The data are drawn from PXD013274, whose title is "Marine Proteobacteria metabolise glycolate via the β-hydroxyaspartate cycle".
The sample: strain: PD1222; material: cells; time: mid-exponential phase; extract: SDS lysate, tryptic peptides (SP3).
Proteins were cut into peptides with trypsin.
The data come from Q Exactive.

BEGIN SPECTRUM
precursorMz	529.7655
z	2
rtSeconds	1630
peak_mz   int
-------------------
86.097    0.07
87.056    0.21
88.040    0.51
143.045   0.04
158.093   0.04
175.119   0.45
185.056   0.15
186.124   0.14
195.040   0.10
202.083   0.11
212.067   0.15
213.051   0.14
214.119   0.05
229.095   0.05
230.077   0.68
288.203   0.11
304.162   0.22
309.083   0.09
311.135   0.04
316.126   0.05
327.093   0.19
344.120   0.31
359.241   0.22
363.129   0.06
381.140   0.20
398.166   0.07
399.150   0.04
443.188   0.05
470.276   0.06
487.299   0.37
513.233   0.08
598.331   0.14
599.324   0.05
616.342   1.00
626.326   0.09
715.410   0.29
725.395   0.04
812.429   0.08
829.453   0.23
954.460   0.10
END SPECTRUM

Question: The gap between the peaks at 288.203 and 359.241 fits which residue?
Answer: Spacing 71.038 -> alanine (A), residue mass 71.037.

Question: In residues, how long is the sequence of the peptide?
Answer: A total of 9 residues.

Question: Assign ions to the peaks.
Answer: 616.342 (y5), 230.077 (b2), 88.040 (a1), 175.119 (y1), 487.299 (y4), 344.120 (b3), 715.410 (y6), 829.453 (y7), 359.241 (y3), 87.056 (N immonium), 327.093 (b3-NH3), 212.067 (b2-H2O), 213.051 (b2-NH3), 598.331 (y5-H2O), 186.124 (internal-NV-CO), 288.203 (y2), 202.083 (a2), 812.429 (y7-NH3), 86.097 (L/I immonium), 470.276 (y4-NH3), 214.119 (internal-NV), 316.126 (a3), 443.188 (b4), 229.095 (internal-NN), 158.093 (y1-NH3)

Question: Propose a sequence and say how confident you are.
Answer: DNNVEQALR
Confidence: 99%

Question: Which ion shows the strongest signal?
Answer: m/z 616.342 represents y5, namely the last 5 residues (EQALR), charge 1+.